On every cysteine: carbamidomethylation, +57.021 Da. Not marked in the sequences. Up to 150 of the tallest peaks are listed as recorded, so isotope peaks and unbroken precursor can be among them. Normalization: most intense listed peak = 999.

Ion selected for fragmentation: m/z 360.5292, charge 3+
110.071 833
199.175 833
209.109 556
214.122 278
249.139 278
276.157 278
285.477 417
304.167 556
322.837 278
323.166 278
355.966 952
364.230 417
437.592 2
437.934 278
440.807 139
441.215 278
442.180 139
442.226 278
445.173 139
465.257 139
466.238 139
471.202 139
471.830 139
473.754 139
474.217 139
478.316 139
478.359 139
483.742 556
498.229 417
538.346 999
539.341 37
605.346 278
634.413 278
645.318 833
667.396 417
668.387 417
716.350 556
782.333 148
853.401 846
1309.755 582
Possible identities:
1. LIHAFGHER (0.99)
Elemental formula: C49H74N16O12; Calculated mass: 1078.5672 Da; Mass error: -1.3 ppm; Matched intensity: 36%; Backbone bonds with an ion: 7 of 8; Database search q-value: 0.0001; Observed mass: 1078.566 Da; Order taken from the database: E8-R9
Fragment assignments: 304.17 [y2] | 441.22 [y3] | 498.23 [y4] | 645.32 [y5] | 716.35 [y6] | 853.40 [y7] | 483.74 [y8^2] | 364.23 [b3] | 110.07 [H immonium]

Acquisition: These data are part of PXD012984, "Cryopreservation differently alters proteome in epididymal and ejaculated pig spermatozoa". Species sampled: Sus scrofa domesticus. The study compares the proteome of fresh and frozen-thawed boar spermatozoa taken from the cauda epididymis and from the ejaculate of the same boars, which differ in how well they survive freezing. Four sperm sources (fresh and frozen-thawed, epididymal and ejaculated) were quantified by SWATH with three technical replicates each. Recorded for this sample: material: spermatozoa. The enzyme used for digestion was trypsin. These spectra were measured on TripleTOF 5600.